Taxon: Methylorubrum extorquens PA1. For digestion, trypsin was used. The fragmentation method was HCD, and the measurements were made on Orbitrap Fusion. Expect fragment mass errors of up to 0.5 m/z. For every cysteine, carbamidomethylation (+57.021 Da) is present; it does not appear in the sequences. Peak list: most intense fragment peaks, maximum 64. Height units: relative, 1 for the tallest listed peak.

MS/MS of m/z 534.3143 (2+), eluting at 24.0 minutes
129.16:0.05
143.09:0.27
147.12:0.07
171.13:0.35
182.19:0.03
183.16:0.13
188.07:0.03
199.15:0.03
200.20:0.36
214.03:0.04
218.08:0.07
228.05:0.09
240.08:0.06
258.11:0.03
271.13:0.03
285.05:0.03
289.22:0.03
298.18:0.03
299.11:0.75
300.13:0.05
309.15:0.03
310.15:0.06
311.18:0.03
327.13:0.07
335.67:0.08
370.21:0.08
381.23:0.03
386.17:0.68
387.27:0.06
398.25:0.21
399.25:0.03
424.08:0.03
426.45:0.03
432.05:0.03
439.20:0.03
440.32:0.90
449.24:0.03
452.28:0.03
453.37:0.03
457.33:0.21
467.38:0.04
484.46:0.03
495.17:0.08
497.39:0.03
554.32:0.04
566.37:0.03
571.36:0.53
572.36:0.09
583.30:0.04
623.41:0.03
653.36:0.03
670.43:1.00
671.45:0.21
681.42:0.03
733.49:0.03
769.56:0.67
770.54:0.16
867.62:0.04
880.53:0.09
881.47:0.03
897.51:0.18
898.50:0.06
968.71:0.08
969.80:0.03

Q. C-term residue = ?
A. K (lysine).

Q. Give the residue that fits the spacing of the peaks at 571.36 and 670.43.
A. The match is valine (V): gap 99.07, residue mass 99.07.

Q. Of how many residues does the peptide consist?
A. The peptide has 11 residues.

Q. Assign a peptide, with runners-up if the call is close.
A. VAQVVNAPAAK (very high, 99%)

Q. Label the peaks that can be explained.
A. 147.12 = y1 +K; 218.08 = y2 +A; 289.22 = y3 +A; 386.17 = y4 +P; 457.33 = y5 +A; 571.36 = y6 +N; 670.43 = y7 +V; 335.67 = y7²⁺; 769.56 = y8 +V; 897.51 = y9 +Q; 449.24 = y9²⁺; 968.71 = y10 +A; 171.13 = b2 +VA; 299.11 = b3 +Q; 398.25 = b4 +V; 497.39 = b5 +V; 129.16 = y1-H2O; 200.20 = y2-H2O; 554.32 = y6-NH3; 653.36 = y7-NH3; 880.53 = y9-NH3; 381.23 = b4-NH3; 143.09 = a2; 370.21 = a4; 387.27 = y4 M+1; 399.25 = b4 M+1; 572.36 = y6 M+1; 671.45 = y7 M+1; 770.54 = y8 M+1; 881.47 = y9-NH3 M+1; 898.50 = y9 M+1; 969.80 = y10 M+1